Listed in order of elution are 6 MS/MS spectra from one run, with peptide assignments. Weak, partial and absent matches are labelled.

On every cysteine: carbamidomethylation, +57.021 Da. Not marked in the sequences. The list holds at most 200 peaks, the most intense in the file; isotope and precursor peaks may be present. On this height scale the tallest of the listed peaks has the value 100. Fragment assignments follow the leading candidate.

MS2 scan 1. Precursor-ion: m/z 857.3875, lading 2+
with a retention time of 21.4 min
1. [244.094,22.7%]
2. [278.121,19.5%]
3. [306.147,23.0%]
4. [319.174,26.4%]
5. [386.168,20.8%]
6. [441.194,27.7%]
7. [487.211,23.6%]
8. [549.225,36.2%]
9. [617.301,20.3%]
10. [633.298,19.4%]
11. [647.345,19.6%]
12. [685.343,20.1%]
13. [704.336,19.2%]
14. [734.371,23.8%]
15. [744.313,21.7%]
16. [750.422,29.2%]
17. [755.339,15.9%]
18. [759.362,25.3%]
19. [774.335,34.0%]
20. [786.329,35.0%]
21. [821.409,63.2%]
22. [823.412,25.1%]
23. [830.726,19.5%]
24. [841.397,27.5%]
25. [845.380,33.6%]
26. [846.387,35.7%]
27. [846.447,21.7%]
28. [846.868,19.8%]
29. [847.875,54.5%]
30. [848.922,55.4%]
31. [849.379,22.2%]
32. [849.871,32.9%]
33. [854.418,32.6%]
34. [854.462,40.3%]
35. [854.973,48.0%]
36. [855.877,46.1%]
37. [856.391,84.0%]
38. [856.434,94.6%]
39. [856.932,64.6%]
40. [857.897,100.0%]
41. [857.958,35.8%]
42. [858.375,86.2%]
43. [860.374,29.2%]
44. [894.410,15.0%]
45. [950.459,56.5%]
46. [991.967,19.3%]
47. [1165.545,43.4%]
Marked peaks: y3 319.174 | y6 647.345 | y7 734.371 | y8 821.409 | y9 950.459 | y11 1165.545 | b3 306.147 | b5 549.225 | internal AANE 386.168
Best hit: YAANENTESSNTIGSR
How sure: 90%
Also possible: none close
Calculated monoisotopic mass: 1712.7602 Da; Mass error: +0.2 ppm; Measured neutral mass: 1712.760 Da; Residues whose order the peaks leave open: Y1-A3, N4-E5, N6-T7, N11-I13, G14-R16

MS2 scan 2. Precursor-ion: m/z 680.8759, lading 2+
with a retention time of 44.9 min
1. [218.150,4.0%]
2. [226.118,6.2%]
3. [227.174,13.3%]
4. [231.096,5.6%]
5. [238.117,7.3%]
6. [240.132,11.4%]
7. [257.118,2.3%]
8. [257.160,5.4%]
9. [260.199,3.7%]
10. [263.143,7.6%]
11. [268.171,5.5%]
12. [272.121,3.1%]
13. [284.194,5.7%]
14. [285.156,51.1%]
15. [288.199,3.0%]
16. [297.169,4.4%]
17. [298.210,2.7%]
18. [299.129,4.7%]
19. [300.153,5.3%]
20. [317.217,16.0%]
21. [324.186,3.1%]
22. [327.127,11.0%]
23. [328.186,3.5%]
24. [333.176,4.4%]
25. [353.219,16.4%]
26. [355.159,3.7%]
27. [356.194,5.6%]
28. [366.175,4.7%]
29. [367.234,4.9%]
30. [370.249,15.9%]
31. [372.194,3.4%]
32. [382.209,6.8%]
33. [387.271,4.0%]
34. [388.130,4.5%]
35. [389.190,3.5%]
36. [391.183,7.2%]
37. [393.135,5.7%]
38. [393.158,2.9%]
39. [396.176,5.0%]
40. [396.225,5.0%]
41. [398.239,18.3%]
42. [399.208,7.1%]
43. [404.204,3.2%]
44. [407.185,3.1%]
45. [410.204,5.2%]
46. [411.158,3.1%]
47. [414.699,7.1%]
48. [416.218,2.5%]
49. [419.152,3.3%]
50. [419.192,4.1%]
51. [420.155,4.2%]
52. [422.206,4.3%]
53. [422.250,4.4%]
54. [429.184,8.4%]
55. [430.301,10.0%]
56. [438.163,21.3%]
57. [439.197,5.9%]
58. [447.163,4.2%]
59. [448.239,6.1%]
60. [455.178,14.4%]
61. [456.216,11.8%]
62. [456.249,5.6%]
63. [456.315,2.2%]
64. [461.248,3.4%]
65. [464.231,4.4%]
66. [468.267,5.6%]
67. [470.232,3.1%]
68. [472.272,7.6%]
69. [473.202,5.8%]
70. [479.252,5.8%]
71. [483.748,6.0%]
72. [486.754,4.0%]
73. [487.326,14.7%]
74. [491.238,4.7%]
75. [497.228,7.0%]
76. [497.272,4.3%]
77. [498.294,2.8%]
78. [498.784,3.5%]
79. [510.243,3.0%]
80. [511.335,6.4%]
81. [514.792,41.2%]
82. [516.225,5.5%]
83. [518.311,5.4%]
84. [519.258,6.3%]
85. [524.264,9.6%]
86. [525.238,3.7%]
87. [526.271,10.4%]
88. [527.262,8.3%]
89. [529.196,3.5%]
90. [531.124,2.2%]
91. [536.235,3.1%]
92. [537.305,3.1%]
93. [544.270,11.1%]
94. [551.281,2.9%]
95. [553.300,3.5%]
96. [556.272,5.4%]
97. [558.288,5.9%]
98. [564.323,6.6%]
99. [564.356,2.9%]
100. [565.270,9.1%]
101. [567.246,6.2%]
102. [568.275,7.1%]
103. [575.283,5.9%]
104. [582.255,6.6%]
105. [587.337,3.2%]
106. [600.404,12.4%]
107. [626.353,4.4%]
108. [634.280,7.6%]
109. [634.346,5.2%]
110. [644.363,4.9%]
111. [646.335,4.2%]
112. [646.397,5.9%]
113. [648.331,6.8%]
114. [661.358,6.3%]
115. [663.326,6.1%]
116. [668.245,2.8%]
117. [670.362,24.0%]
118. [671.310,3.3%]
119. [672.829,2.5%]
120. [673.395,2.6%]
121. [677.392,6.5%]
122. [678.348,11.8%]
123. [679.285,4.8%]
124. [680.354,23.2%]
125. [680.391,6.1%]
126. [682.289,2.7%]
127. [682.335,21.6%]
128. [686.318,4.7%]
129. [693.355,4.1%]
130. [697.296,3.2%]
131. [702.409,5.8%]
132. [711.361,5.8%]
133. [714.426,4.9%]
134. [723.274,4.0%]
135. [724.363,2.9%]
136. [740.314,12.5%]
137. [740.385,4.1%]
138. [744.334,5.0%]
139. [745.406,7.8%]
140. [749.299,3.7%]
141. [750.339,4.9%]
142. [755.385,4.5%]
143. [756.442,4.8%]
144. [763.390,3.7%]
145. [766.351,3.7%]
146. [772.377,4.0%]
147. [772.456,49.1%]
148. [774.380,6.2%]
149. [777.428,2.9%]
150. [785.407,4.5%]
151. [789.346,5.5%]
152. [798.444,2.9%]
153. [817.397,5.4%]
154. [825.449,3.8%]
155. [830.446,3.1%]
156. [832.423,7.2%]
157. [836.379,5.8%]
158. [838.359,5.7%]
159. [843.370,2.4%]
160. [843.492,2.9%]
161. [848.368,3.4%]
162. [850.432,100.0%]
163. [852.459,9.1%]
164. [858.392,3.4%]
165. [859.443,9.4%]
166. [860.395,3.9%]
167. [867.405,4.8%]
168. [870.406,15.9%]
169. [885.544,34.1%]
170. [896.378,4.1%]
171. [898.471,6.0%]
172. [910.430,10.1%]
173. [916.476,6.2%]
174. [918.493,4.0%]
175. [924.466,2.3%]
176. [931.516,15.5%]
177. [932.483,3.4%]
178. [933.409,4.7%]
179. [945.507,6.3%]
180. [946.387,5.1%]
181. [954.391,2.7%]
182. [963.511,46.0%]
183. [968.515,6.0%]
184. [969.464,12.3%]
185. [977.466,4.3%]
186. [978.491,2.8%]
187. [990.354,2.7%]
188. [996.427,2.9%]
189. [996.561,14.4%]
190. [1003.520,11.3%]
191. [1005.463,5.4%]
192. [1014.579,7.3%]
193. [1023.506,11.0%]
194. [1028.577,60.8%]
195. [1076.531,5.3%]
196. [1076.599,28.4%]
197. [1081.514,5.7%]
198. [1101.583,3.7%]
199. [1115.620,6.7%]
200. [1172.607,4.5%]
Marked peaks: y2 218.150 | y3 317.217 | y4 430.301 | y5 487.326 | y6 600.404 | y8 772.456 | y9 885.544 | y10 1014.579 | y11 1115.620 | b4 473.202 | y10-H2O 996.561 | y10-H2O(2+) 498.784 | b3-NH3 327.127 | b5-H2O 568.275 | b7-H2O 740.314 | b9-H2O 910.430 | b10-H2O 1023.506 | precursor-H2O(2+) 670.362 | internal LGL 284.194 | internal ELG 300.153
Best hit: QNTELGDLGLVAK selected as M+3
How sure: 99%
Also possible: none close
Calculated monoisotopic mass: 1356.7249 Da; Measured neutral mass: 1359.737 Da (M+3 peak); Residues whose order the peaks leave open: Q1-N2, G6-D7, A12-K13

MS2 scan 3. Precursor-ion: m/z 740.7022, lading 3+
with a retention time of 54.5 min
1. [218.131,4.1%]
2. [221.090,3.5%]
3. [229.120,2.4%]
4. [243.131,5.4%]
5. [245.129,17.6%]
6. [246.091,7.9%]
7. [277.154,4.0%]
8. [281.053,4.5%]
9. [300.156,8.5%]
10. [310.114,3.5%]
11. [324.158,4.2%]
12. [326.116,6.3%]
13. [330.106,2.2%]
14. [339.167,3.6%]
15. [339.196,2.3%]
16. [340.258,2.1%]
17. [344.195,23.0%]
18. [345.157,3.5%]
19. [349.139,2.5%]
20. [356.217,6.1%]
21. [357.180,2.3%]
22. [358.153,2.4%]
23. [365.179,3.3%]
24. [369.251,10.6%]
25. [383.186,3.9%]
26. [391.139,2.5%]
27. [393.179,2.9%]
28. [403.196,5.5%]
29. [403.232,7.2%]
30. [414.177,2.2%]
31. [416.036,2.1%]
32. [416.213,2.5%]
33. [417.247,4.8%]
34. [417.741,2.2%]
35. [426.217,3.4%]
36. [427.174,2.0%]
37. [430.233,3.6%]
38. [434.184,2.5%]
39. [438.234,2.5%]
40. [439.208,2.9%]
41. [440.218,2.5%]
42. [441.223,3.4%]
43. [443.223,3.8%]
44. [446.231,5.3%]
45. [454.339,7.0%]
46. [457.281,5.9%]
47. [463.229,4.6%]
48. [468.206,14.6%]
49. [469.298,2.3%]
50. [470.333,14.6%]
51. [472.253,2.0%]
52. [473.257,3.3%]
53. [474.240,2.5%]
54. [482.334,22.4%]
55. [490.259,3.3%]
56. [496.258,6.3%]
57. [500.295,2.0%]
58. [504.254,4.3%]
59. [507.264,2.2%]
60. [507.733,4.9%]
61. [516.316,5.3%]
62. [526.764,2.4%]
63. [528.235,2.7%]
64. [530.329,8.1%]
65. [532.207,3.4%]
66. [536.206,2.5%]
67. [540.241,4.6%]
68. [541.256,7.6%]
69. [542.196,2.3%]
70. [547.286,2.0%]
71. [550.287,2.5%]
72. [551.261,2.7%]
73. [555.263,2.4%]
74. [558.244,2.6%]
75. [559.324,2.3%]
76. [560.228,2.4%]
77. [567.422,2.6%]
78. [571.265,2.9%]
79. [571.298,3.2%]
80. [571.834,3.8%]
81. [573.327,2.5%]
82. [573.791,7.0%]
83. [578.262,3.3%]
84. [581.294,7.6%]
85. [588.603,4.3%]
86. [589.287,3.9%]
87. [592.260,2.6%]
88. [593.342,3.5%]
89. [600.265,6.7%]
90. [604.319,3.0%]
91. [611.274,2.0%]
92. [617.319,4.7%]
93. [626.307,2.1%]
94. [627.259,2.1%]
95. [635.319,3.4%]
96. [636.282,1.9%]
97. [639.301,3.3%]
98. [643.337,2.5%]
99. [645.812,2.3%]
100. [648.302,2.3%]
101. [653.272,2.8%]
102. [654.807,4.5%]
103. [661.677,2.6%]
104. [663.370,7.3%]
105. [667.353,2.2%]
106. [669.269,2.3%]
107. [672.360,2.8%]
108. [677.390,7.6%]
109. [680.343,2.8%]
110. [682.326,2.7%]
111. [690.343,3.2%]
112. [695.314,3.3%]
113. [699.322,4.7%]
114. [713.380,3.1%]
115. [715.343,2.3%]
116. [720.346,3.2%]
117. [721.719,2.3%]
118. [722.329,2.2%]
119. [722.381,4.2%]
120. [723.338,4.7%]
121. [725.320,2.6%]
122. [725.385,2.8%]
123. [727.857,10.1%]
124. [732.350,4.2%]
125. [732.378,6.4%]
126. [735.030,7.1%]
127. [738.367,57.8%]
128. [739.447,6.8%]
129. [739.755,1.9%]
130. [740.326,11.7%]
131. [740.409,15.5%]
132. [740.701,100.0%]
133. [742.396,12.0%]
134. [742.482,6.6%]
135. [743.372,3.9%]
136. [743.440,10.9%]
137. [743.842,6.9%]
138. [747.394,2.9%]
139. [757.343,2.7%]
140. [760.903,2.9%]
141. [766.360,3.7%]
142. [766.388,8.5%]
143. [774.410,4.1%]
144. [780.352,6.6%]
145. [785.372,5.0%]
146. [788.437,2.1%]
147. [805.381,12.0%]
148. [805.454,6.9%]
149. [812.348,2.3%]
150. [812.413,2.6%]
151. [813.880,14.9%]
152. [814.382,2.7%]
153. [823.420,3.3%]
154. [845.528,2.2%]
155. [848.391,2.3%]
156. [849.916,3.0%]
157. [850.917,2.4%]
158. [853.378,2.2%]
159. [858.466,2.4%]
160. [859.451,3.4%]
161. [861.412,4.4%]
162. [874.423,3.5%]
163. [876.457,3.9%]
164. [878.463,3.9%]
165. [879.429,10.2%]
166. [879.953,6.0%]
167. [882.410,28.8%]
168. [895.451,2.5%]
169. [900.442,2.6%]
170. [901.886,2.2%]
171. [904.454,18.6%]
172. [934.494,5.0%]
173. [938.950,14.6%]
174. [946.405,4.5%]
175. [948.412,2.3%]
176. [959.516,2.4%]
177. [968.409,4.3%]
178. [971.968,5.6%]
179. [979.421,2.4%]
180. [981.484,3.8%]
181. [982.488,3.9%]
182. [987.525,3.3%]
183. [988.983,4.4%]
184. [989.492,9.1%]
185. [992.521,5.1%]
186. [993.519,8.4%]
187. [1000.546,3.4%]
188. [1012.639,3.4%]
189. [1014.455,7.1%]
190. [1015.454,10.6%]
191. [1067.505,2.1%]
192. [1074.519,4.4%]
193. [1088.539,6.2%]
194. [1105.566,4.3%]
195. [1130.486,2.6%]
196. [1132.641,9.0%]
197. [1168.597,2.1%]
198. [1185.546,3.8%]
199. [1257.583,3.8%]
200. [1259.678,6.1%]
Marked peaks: y3 365.179 | y7 861.412 | y12(2+) 727.857 | y13(2+) 785.372 | y14(2+) 813.880 | y15(2+) 882.410 | y16(2+) 938.950 | y16(3+) 626.307 | b2 245.129 | b3 344.195 | b4 457.281 | b7 766.388 | b9(2+) 496.258 | b12(2+) 680.343 | b17(2+) 971.968 | y14-NH3(2+) 805.381 | b8-NH3(2+) 439.208 | precursor-NH3(3+) 735.030 | precursor(3+) 740.701 | internal HGD 310.114 | y14(2+)+i 814.382
Best hit: (+26)-FAVIHGDQPRPDVSFYSMK
How sure: 85%
Also possible: something unlisted (confidence 15%)
Calculated monoisotopic mass: 2219.0834 Da; Mass error: +0.6 ppm; Measured neutral mass: 2219.085 Da; Residues whose order the peaks leave open: F1-A2, Q8-P9, R10-D12, V13-Y16, M18-K19

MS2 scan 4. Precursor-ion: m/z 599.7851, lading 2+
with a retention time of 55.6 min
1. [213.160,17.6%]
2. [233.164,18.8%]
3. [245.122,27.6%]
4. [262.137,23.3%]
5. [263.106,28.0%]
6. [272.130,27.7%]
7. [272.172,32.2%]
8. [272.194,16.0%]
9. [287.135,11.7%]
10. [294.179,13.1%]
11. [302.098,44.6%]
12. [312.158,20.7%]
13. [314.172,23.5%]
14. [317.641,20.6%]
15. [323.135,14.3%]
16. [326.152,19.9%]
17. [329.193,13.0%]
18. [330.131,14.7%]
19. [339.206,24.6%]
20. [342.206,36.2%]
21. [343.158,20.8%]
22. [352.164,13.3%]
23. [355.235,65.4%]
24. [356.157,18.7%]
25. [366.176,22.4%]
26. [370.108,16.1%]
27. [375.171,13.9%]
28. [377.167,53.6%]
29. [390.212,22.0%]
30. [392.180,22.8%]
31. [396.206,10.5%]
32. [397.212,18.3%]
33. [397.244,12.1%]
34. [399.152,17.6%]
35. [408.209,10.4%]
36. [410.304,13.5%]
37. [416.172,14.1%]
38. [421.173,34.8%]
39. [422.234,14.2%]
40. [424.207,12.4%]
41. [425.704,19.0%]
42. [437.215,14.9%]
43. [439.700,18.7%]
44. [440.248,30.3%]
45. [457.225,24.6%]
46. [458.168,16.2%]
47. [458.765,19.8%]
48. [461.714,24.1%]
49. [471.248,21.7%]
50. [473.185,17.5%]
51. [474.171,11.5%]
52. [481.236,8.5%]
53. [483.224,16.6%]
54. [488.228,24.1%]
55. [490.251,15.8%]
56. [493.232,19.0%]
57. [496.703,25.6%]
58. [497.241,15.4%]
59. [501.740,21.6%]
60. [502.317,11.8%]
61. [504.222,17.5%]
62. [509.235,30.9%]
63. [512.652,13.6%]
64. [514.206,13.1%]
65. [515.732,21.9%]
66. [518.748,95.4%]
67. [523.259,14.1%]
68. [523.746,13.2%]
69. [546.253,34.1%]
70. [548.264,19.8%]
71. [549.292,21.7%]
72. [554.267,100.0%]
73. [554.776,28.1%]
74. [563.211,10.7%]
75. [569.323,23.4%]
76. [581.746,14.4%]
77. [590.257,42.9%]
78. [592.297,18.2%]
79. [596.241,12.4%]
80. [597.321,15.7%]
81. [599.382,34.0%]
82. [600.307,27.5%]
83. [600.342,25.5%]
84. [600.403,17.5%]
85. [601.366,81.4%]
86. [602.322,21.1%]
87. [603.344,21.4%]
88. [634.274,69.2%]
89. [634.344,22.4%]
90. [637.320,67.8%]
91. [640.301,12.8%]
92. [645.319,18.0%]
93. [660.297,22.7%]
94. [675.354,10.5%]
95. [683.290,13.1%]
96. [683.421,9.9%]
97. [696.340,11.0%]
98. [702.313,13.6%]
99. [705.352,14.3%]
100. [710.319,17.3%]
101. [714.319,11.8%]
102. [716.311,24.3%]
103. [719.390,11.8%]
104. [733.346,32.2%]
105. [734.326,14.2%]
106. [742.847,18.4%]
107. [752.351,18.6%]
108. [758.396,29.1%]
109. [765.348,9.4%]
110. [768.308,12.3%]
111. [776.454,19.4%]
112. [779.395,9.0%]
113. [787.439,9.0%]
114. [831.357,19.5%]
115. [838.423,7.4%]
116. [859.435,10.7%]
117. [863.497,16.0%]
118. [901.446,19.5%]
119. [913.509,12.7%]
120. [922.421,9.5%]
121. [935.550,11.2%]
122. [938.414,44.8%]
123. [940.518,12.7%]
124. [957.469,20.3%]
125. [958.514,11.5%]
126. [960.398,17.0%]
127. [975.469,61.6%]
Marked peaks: y2 262.137 | y3 377.167 | y4 490.251 | y5 637.320 | y6 752.351 | y8 938.414 | a2 233.164
Best hit: IFGEDFLN(deam)DK
How sure: 90%
Also possible: none close
Calculated monoisotopic mass: 1197.5554 Da; Mass error: +0.2 ppm; Measured neutral mass: 1197.556 Da; Residues whose order the peaks leave open: I1-F2, G3-E4, D9-K10

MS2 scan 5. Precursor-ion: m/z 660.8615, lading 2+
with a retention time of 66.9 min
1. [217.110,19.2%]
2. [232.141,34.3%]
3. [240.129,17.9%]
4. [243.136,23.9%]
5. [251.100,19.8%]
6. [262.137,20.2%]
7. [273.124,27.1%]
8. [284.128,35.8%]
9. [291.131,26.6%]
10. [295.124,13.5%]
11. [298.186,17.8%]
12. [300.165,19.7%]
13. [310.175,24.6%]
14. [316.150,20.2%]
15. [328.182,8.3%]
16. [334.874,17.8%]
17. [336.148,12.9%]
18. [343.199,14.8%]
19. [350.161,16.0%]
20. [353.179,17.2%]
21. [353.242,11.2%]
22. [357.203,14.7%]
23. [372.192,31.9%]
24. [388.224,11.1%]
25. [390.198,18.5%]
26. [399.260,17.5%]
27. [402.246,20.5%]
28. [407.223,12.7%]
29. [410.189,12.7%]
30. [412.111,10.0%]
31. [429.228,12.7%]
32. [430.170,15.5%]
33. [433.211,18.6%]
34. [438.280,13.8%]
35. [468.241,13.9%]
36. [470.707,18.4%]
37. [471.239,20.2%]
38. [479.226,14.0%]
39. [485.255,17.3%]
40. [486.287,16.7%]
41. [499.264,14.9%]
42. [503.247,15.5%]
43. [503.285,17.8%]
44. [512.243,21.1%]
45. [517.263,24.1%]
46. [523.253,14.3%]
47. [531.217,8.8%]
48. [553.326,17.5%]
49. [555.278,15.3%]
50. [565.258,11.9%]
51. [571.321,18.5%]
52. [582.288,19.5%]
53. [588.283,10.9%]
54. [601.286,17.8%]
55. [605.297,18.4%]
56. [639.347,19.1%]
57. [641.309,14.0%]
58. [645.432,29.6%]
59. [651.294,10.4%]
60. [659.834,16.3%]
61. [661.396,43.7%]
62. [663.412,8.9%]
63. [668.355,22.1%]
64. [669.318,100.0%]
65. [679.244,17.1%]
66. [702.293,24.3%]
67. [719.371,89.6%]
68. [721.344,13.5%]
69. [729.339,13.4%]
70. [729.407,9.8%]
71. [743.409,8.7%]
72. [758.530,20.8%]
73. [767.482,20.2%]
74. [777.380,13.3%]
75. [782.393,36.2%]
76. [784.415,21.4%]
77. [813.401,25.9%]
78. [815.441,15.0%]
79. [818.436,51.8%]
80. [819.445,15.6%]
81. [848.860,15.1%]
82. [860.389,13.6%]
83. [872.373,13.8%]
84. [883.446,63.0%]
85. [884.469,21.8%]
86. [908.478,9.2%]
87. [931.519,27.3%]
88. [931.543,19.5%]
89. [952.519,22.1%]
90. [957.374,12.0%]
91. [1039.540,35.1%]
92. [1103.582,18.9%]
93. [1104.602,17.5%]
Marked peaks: y7 719.371 | y8 818.436 | y9 931.519 | b2 291.131 | b3 390.198 | b4 503.285 | y6-NH3(2+) 316.150 | b2-H2O 273.124 | b3-H2O 372.192 | y8+i 819.445
Best hit: (ac)-FTVLVATDVASR
How sure: 35%
Also possible: something unlisted (confidence 65%)
Measured neutral mass: 1319.708 Da

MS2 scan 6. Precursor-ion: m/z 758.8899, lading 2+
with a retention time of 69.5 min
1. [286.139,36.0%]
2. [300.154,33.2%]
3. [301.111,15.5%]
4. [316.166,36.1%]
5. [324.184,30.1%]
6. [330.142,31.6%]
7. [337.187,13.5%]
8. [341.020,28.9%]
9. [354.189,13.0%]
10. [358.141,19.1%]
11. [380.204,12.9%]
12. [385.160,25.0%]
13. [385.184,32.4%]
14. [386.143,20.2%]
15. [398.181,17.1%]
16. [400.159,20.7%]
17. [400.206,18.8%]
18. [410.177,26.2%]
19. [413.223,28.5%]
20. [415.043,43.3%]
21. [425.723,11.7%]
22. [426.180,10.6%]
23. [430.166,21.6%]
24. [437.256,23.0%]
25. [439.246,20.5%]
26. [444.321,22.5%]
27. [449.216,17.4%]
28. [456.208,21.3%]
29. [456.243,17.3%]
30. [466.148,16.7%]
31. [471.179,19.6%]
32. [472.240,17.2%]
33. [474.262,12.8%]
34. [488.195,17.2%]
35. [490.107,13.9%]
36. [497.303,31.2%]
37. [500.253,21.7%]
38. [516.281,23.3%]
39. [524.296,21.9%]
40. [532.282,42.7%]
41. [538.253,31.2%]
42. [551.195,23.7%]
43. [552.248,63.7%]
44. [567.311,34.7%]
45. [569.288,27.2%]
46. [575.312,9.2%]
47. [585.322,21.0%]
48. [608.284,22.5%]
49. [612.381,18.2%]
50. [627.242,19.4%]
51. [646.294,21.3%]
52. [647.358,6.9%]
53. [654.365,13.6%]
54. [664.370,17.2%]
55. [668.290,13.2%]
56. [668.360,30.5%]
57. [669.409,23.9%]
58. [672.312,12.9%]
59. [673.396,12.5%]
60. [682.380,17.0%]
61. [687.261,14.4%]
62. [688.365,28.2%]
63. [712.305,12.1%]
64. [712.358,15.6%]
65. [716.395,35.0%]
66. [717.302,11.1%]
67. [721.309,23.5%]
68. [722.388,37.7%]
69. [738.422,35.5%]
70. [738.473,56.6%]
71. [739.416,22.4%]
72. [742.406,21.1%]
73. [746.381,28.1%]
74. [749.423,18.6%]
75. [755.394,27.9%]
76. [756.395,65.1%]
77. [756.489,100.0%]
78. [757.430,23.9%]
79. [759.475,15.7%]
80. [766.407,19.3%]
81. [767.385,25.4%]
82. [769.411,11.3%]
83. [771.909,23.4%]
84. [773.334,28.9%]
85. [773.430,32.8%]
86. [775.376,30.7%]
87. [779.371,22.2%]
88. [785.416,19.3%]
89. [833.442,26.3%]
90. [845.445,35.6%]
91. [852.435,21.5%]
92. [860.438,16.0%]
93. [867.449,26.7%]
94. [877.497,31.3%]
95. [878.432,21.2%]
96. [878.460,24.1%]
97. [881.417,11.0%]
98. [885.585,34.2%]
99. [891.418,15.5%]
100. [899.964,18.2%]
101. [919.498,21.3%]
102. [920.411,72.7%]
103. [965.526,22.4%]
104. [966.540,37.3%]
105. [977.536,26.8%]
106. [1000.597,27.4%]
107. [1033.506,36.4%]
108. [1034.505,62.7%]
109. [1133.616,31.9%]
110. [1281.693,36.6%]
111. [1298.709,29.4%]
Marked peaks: y5 552.248 | b7 668.360 | b8 755.394 | b9 852.435 | b10 965.526 | b12 1133.616
Best hit: VPSPSSLSPLPAFSM
How sure: 70%
Also possible: something unlisted (confidence 30%)
Measured neutral mass: 1515.765 Da

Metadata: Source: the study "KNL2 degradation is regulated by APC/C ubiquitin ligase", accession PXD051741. The sample derives from Arabidopsis thaliana. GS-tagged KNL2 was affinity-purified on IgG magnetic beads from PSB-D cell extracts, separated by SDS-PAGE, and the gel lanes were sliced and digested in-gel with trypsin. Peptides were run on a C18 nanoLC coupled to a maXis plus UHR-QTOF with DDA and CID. Conditions of this sample: extract: IgG bead affinity purification, in-gel tryptic digest. Enzyme used for proteolysis: trypsin. The instrument in this experiment was maXis.